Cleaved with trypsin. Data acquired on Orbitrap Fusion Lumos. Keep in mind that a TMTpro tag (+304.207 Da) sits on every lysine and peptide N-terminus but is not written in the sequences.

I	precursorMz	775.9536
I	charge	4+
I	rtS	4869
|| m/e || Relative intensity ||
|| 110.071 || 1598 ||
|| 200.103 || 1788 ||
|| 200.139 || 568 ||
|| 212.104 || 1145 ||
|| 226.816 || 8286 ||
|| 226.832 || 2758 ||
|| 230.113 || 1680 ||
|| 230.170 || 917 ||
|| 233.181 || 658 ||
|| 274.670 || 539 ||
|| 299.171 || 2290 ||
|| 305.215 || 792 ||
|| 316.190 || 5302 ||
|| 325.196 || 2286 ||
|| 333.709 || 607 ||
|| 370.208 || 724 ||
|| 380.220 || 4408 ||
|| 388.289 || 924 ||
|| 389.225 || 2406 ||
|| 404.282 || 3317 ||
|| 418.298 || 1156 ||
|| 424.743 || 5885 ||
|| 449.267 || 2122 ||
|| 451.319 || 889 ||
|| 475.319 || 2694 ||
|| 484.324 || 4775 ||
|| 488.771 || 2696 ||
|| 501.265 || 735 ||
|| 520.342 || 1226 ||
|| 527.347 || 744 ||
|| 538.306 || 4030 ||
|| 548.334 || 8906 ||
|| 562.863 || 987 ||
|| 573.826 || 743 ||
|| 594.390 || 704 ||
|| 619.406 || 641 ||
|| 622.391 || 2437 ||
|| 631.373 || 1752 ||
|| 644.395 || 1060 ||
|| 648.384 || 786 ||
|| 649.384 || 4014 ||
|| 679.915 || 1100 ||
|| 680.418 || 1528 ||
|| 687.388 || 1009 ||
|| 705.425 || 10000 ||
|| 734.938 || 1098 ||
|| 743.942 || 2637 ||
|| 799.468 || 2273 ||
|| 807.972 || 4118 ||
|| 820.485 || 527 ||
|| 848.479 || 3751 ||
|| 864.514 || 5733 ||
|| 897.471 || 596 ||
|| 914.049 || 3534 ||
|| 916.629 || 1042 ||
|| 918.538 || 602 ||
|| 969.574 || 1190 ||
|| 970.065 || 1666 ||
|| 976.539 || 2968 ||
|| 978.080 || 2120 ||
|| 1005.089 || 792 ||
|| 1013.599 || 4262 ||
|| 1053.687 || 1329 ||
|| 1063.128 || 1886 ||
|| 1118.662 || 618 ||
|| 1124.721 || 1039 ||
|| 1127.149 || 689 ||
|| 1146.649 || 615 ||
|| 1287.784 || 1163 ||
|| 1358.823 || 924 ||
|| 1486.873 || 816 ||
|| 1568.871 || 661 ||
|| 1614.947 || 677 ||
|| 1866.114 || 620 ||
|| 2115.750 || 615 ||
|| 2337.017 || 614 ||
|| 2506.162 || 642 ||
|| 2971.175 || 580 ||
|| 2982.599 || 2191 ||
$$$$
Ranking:
* SGVTQAQVAQVLQQAYAHKPLVR (confidence 99%)
Modifications: only the fixed ones
Elemental formula: C126[13C]14H232N36[15N]4O38
Calculated monoisotopic mass: 3099.7802 Da
Mass error: +1.6 ppm
Share of listed intensity explained: 51%
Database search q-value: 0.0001
Measured neutral mass: 3099.785 Da
Order not fixed by the main ion series: S1-G2, Q5-A6, P20-R23
Annotated peaks: 548.334 [b3]; 864.514 [y12 2+]; 484.324 [y4]; 1013.599 [y15 2+]; 807.972 [y11 2+]; 649.384 [b4]; 848.479 [b6]; 914.049 [y13 2+]; 976.539 [b7]; 743.942 [y10 2+]; 299.171 [int AQV]; 799.468 [y11-NH3 2+]; 449.267 [b2]; 978.080 [y14 2+]; 1063.128 [y16 2+]; 200.103 [int QA]; 631.373 [b4-H2O]; 230.113 [int TQ]; 110.071 [imm H]; 680.418 [y9 2+ iso1]; 1053.687 [y6]; 520.342 [a3]; 969.574 [y14-NH3 2+]; 1287.784 [y8]; 212.104 [int TQ-H2O]; 679.915 [y9 2+]; 644.395 [y8 2+]; 916.629 [y5]; 1124.721 [y7]; 562.863 [y7 2+]; 1358.823 [y9]; 305.215 [tag ion]; 1005.089 [y15-NH3 2+]; 527.347 [y6 2+]; 370.208 [int LQQ]; 1127.149 [y17 2+]; 1614.947 [y11]; 1146.649 [b9]; 820.485 [a6]